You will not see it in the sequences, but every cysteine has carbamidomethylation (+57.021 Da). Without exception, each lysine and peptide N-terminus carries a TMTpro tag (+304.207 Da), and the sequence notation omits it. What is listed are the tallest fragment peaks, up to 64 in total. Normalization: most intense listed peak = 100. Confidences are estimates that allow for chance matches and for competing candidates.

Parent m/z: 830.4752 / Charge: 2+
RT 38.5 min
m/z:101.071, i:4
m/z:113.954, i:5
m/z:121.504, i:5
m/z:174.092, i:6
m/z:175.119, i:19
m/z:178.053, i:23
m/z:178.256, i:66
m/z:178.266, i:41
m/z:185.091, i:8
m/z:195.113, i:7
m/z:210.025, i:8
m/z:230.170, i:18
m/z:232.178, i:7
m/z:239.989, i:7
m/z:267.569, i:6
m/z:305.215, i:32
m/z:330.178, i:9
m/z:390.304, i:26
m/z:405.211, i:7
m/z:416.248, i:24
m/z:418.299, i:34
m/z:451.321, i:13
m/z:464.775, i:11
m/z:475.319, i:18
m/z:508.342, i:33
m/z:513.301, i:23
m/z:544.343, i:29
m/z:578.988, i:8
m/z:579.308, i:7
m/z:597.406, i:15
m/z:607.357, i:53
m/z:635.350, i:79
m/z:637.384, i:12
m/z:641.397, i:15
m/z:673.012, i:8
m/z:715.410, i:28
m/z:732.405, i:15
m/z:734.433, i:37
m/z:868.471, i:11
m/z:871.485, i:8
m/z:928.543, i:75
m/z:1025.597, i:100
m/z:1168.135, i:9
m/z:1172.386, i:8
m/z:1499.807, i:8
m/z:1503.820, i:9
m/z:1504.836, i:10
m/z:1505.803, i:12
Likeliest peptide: LGCPPPPEGK, probability 99%
Theoretical neutral mass: 1658.9311 Da
Precursor mass error: +2.9 ppm
Explained intensity: 58%
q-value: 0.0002
Neutral mass: 1658.936 Da
Order taken from the database: none
Fragment annotation: 195.113 int PP; 305.215 whole tag; 390.304 a1; 416.248 y5++; 418.299 b1; 451.321 y1; 464.775 y6++; 475.319 b2; 508.342 y2; 513.301 y7++; 607.357 a3; 635.350 b3; 637.384 y3; 732.405 b4; 734.433 y4; 928.543 y6; 1025.597 y7

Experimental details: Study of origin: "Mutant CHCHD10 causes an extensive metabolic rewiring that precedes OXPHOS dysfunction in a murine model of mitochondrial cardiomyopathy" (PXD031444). The sample was taken from Mus musculus. Recorded for this sample: material: heart. The sample was digested using trypsin. Instrument: Orbitrap Fusion Lumos, HCD.